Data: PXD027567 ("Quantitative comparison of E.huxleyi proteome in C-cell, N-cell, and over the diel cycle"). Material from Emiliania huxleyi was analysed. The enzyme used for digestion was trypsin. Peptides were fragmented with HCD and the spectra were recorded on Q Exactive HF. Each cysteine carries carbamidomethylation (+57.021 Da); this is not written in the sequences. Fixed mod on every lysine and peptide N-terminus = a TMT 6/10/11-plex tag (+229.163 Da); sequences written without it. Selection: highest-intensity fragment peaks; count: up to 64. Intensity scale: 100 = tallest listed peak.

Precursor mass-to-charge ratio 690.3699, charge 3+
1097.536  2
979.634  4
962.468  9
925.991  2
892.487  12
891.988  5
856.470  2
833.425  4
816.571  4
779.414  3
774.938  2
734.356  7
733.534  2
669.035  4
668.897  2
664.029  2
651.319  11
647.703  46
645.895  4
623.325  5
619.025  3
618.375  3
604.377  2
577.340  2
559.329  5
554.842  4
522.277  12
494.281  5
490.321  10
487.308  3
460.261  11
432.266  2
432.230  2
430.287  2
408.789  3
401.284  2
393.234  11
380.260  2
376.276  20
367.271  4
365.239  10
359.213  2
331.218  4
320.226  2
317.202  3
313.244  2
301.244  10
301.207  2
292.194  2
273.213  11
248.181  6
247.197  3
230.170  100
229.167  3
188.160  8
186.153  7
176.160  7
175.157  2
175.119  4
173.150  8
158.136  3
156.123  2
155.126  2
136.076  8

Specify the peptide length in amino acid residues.
Length: 10 residues.

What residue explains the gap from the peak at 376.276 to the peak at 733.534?
Measured gap 357.258 versus residue mass 357.258: a match to lysine (K) with a TMT 6/10/11-plex tag.

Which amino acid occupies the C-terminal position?
Lysine, K.

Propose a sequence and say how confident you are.
YEEM[Oxidation]VEYM[Oxidation]KK, probable

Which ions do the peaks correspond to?
136.076 -> imm(Y), 230.170 -> tag ion, 365.239 -> a1, 367.271 -> y2²⁺, 376.276 -> y1, 393.234 -> b1, 494.281 -> a2, 522.277 -> b2, 623.325 -> a3, 651.319 -> b3, 669.035 -> precursor-CH4SO³⁺, 733.534 -> y2, 734.356 -> b4-CH4SO, 816.571 -> y3-CH4SO, 833.425 -> b5-CH4SO, 962.468 -> b6-CH4SO, 979.634 -> y4-CH4SO

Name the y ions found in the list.
y1 and y2.

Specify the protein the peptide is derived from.
14-3-3 domain-containing protein (EHUX00137_LOCUS32441, A0A7S3T587), residues 56 to 65 (shared; other genes: 4).